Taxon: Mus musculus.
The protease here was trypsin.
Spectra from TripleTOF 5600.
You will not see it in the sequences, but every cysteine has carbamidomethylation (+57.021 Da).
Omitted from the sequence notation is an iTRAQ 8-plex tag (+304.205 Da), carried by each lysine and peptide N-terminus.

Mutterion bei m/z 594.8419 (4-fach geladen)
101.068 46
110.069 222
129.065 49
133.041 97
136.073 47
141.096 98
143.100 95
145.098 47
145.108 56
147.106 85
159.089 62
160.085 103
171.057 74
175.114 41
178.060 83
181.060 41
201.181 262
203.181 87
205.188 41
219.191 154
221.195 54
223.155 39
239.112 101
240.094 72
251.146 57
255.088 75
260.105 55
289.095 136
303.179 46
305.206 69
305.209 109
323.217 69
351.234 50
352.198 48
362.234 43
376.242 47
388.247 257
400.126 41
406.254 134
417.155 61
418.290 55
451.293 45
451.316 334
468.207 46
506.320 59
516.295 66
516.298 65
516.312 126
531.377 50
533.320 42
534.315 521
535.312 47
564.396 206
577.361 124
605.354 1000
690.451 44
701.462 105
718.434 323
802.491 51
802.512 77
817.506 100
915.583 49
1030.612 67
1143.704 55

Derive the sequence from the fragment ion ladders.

Precursor m/z 594.8419 at 4+ works out to 2375.338 Da neutral mass.

y-ion ladder, read starting at the C-terminus, from H2O plus a proton (19.018):
y1 451.316: +432.298 = K(+304.21)
y2 564.396: +113.080 = L/I
y3 701.462: +137.066 = H
y4 802.512: +101.050 = T
y5 915.583: +113.071 = L/I
y6 1030.612: +115.029 = D
y7 1143.704: +113.092 = L/I
The last y ion falls 1232.64 short of MH+, which corresponds to an unread stretch

b ions read from the N-terminal end; the starting point is a proton (1.007):
b1 406.254: +405.247 = T with the terminal +304.21
b2 534.315: +128.061 = Q
b3 605.354: +71.039 = A
b4 718.434: +113.080 = L/I
b5 817.506: +99.072 = V

Across the two ladders, b 817.506 to the complement of y 1143.704: 416.14 = an unread stretch

From these steps alone: TQALV<gap 416.14>LDLTHLK. Each L may be isoleucine.

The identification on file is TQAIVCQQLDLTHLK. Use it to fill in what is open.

- C(cam)QQ: calculated 416.148, observed 416.14
Its calculated mass is 2375.346 Da, and the precursor gives 2375.338.

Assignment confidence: 0.99
Peak labels:
110.069 Imm-H
133.041 Imm-C(cam)
239.112 int TH
260.105 int VC
289.095 int CQ
305.209 cleaved tag
351.234 y3(2+)
352.198 int LTH
406.254 b1
417.155 int CQQ
451.316 y1
506.320 a2
516.312 b2-H2O
534.315 b2
564.396 y2
577.361 a3
605.354 b3
701.462 y3
718.434 b4
802.512 y4
817.506 b5
915.583 y5
1030.612 y6
1143.704 y7